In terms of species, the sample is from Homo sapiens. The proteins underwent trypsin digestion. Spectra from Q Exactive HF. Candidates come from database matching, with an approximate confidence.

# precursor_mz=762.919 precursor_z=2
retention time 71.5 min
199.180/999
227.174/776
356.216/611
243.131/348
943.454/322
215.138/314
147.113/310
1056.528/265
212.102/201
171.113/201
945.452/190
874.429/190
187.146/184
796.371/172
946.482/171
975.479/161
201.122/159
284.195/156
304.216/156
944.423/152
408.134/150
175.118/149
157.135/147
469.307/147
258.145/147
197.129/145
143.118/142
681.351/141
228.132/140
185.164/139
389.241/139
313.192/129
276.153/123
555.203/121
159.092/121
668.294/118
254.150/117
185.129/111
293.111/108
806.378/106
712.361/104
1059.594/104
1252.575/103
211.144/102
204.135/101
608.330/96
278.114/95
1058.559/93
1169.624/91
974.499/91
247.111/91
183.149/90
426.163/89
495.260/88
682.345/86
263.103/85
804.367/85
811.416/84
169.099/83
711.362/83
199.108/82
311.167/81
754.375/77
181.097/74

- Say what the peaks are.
  147.11	y1
199.18	a2
227.17	b2
258.15	y2-H2O
276.15	y2
356.22	b3
389.24	y3
469.31	b4
681.35	y5
796.37	y6
943.45	y7
1056.53	y8
1169.62	y9

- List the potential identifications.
  LLELLFDYEIEK
Probability: 0.90

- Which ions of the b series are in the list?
  b2, b3 and b4.

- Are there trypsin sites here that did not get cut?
  The peptide contains none.

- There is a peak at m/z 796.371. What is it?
  m/z 796.371 is y6: the last 6 residues (DYEIEK), charge 1+.

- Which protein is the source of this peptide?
  Transmembrane protein 53 (TMEM53, Q6P2H8), residues 93 to 104.